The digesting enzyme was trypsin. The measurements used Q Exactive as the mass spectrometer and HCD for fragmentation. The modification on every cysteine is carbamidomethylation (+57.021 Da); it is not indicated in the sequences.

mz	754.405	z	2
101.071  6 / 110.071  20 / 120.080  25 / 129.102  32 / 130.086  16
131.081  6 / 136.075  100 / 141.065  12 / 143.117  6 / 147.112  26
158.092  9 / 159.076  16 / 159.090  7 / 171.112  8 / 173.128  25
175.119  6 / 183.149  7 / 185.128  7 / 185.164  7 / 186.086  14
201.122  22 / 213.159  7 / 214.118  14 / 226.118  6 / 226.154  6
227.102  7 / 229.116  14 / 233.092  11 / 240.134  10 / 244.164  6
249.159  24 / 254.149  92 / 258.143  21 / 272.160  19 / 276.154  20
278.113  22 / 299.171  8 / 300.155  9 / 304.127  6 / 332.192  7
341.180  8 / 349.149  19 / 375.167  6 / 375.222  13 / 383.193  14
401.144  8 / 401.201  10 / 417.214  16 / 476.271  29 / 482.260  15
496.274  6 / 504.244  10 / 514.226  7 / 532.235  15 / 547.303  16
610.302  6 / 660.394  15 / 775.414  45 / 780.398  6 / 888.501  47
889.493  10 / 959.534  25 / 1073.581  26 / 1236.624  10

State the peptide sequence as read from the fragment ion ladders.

The neutral mass is 1506.795 Da for the 2+ precursor at m/z 754.405.

With water plus a proton (19.018) as the starting point, the y ladder from the C-terminus reads:
y1 147.112: +128.094 = K
y2 276.154: +129.042 = E
y3 375.222: +99.068 = V
y4 476.271: +101.049 = T
y5 547.303: +71.032 = A
y6 660.394: +113.091 = L/I
y7 775.414: +115.020 = D
y8 888.501: +113.087 = L/I
y9 959.534: +71.033 = A
y10 1073.581: +114.047 = N
Intact peptide (MH+) less the final y ion: 434.22 = a stretch of undetermined residues

Starting from a proton (1.007), the b series reads from the N-terminus:
b2 159.076: +158.069 = tentatively A + S, or G + T, order unknown
b3 272.160: +113.084 = L/I

From b 272.160, y 1073.581 and the neutral mass: 163.07 = Y

The steps fix [gap 158.069]LYNALDLATVEK, where a mass stands for residues that they leave open. Mass does not tell L from I, so L stands for either.

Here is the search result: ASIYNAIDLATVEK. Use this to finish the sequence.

Gap 158.069 -> AS (158.069)
Total: 1506.793 Da calculated, 1506.795 Da from the precursor.

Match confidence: confident
Fragment ions: 129.102 y1-H2O, 130.086 y1-NH3, 131.081 a2, 136.075 imm Y, 141.065 b2-H2O, 147.112 y1, 158.092 internal NA-CO, 159.076 b2, 173.128 internal SI-CO, 185.128 internal AI, 186.086 internal NA, 201.122 internal SI, 229.116 internal ID, 244.164 a3, 254.149 b3-H2O, 258.143 y2-H2O, 272.160 b3, 276.154 y2, 278.113 internal YN, 299.171 internal NAI, 300.155 internal AID, 349.149 internal YNA, 375.222 y3, 401.201 internal DLAT, 417.214 b4-H2O, 476.271 y4, 532.235 b5-NH3, 547.303 y5, 610.302 y11-NH3++, 660.394 y6, 775.414 y7, 888.501 y8, 959.534 y9, 1073.581 y10, 1236.624 y11